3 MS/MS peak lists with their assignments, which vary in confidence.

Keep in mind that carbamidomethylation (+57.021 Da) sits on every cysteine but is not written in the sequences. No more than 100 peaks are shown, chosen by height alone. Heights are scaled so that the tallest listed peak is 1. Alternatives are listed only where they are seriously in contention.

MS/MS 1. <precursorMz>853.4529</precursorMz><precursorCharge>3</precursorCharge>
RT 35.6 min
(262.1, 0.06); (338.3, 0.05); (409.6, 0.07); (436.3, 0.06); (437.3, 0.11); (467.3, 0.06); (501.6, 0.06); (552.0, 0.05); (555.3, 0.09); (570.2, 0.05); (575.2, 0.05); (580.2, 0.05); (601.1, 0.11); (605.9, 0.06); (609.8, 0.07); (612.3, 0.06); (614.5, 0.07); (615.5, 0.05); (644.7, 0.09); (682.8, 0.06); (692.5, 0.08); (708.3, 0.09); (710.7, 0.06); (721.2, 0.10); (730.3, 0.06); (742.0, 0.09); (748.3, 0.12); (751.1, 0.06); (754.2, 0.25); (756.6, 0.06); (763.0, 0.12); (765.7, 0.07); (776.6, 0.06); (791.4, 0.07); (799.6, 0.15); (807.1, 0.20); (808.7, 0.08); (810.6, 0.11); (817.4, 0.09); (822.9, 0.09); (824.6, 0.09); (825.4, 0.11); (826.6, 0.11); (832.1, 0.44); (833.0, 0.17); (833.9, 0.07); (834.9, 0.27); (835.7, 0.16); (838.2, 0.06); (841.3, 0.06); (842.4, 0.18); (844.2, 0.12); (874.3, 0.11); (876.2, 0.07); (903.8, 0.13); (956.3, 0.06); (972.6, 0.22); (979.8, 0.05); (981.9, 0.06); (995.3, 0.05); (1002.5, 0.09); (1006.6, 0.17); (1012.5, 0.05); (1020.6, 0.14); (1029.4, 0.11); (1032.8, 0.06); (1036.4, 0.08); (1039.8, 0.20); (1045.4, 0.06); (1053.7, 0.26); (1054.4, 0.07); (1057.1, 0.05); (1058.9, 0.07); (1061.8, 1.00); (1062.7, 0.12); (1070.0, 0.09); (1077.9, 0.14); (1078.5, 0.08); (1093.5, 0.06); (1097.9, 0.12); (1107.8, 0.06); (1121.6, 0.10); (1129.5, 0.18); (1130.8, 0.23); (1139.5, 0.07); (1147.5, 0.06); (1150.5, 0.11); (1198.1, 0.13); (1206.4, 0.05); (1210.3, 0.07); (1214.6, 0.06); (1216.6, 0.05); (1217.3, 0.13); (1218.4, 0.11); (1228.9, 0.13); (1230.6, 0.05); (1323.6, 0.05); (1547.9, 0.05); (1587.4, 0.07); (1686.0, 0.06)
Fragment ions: 437.3: b4 | 501.6: y4 | 614.5: y5 | 817.4: y14++ | 824.6: y21+++ | 874.3: y15++ or y7 | 972.6: y8-NH3 | 1020.6: b18-H2O++ | 1029.4: b18++ | 1061.8: y18++ | 1150.5: b20++ | 1323.6: b12-H2O
Candidate: SIVHPS[Formyl]YNSNTLNNDIM[Oxidation]LIKLK, very low, 20%; SIVHPSYNS[Formyl]NTLNNDIM[Oxidation]LIKLK, very low, 10%; SIVHPSYNSNT[Formyl]LNNDIM[Oxidation]LIKLK, very low, 5%

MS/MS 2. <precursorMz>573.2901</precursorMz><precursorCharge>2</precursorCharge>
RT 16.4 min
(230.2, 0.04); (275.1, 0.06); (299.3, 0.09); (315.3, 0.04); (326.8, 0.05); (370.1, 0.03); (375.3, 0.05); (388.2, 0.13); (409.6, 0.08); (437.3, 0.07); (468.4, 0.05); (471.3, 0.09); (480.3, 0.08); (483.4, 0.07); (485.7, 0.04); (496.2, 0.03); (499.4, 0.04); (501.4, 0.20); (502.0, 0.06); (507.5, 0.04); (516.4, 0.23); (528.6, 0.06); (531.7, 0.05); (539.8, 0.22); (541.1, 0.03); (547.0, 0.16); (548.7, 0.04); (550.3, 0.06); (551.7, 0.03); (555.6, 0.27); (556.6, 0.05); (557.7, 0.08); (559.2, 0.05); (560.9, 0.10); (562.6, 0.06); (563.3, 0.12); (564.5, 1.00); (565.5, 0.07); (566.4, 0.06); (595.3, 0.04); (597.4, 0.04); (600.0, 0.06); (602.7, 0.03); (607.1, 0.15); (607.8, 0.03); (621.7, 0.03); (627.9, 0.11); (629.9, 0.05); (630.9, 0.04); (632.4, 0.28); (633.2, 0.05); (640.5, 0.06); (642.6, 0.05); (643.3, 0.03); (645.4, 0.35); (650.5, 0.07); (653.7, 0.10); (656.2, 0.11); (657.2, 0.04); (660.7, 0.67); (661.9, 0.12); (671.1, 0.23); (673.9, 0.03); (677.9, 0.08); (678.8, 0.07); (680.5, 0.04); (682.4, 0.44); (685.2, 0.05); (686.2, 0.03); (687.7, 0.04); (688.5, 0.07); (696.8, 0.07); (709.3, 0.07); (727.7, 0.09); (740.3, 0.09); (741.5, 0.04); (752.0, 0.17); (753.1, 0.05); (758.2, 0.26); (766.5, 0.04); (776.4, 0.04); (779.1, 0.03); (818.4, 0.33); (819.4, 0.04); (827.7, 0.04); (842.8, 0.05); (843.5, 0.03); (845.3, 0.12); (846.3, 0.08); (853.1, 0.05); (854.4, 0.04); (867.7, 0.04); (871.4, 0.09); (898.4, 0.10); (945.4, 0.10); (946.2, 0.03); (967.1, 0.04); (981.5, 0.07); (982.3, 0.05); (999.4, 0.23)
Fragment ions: 275.1: y2 | 388.2: y3 or b4 | 501.4: b5 | 516.4: y4 | 564.5: precursor-H2O++ | 645.4: y5 | 740.3: b7-H2O or y6-H2O | 758.2: b7 or y6 | 845.3: y7 | 846.3: y7 M+1 | 854.4: b8-NH3 | 871.4: b8 | 981.5: b9-H2O | 982.3: b9-H2O M+1 | 999.4: b9
Candidate: ADNSLEQIQK, high, 99%
Modified residues: none | Mass error: -5.9 ppm | Intensity explained: 30% | Cleavage: one end was not made by the enzyme

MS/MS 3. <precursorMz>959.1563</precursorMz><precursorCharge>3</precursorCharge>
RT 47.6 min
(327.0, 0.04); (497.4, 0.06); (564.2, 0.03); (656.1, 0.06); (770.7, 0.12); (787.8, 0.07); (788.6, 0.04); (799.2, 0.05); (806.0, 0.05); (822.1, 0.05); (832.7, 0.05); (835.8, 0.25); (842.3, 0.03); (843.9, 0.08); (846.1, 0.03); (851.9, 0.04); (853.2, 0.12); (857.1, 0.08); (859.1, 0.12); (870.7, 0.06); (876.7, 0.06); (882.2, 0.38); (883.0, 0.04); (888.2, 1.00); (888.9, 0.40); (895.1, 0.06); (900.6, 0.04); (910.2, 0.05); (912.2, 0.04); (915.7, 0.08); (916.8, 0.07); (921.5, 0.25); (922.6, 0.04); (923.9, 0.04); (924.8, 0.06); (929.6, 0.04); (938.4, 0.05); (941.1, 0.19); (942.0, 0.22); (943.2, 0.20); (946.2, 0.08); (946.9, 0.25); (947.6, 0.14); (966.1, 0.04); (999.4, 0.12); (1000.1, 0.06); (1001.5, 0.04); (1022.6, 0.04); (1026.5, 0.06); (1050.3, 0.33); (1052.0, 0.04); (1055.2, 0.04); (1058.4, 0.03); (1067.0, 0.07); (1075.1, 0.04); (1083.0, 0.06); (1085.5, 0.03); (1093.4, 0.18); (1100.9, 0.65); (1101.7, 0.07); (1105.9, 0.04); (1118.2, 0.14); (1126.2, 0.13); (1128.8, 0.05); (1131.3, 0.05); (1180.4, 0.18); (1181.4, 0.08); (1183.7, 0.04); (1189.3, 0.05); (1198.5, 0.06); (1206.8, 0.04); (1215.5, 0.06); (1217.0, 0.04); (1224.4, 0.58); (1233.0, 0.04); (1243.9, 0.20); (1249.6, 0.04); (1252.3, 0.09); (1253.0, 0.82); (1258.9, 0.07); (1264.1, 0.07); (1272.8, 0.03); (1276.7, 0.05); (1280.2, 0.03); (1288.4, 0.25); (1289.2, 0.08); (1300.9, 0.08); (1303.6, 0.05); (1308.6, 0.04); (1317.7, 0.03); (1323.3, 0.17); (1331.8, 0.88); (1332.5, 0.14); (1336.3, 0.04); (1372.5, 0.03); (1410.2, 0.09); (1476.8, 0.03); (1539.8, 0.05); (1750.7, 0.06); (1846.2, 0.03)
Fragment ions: 770.7: y13++ | 806.0: y14++ | 835.8: y22+++ or y7 | 888.9: y24+++ | 921.5: y25+++ | 947.6: b18-H2O++ or y8-NH3 | 1000.1: y17++ | 1050.3: y18++ | 1100.9: y19++ | 1206.8: b22++ | 1224.4: y21++ | 1253.0: y22++ | 1288.4: y23++ | 1323.3: y24-H2O++ | 1331.8: y24++ | 1539.8: y13
Candidate: IVSAGSCTTN[Deamidated]CLAPLAFFENKEFGIK, medium, 75%; IVSAGSCTTNCLAPLAFFENKEFGIK isolated at M+1, very low, 15%

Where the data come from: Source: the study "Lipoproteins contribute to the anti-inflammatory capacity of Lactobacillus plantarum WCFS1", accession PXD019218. The sample was sourced from Lactiplantibacillus plantarum WCFS1. Culture supernatant proteins TCA-precipitated, SDS-PAGE, five gel slices per sample, in-gel trypsin digestion, C18 cleanup, nanoLC (EASY-nLC) on LTQ Orbitrap XL, label-free quantitation. The proteins underwent trypsin digestion. Ion dissociation was performed by CID. Fragment m/z values are accurate only to about 0.5.